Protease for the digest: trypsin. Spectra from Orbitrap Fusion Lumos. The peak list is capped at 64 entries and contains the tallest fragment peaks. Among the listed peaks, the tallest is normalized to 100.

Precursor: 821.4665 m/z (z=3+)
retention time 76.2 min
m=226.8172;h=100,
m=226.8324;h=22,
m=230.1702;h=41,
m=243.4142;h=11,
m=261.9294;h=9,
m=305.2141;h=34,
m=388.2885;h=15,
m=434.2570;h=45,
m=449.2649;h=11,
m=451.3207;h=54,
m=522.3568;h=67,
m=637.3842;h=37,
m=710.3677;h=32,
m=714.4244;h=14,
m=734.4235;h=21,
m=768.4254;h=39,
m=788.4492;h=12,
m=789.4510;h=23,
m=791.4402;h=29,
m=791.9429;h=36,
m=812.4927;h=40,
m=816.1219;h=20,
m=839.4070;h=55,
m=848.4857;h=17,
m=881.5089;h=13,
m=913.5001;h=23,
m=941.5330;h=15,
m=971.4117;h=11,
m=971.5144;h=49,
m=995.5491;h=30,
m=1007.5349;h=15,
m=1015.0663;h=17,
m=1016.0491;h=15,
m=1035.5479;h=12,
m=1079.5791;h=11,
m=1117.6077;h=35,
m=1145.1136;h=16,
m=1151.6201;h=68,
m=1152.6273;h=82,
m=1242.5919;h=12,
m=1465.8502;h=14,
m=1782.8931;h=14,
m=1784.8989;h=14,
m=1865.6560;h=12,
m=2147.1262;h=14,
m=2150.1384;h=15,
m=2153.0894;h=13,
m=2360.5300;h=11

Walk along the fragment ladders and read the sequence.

Precursor m/z 821.4665, charge 3+, neutral mass 2461.378 Da.

y ladder, read from the C-terminal end, beginning with water plus a proton (19.018):
y1 451.3207: +432.3029 = K(+304.21)
y2 522.3568: +71.0361 = A
y3 637.3842: +115.0274 = D
y4 768.4254: +131.0412 = M
y5 881.5089: +113.0835 = L/I
y6 995.5491: +114.0402 = N
From: last y ion; to: whole peptide (MH+); difference: 1466.84 = a gap, not read here

b ladder from the N-terminus, baseline proton = 1.007:
b1 434.2570: +433.2497 = E with the terminal +304.21
b3 710.3677: +276.1107 = maybe E + F; order not shown
b4 839.4070: +129.0393 = E

Given the precursor mass, the b ion at 839.4070 and the y ion at 995.5491 break bonds that are 628.44 apart: a gap, not read here

Partial sequence: [+304.2071]-E{276.1107}E{628.44}NLMDAK[+304.2071]. Mass does not tell L from I, so L stands for either.

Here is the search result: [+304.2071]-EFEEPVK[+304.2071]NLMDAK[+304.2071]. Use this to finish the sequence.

- FE: calculated 276.111, observed 276.1107
- PVK[+304.2071]: calculated 628.423, observed 628.44
Its calculated mass is 2461.371 Da, and the precursor gives 2461.378.

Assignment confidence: very high
Annotation: 305.2141 = intact tag, 434.2570 = b1, 451.3207 = y1, 522.3568 = y2, 637.3842 = y3, 710.3677 = b3, 714.4244 = y7++, 734.4235 = b7++, 768.4254 = y4, 791.4402 = b8++, 791.9429 = b8++ 13C, 812.4927 = y9++, 839.4070 = b4, 881.5089 = y5, 913.5001 = b10++, 941.5330 = y11++, 995.5491 = y6, 1015.0663 = y12++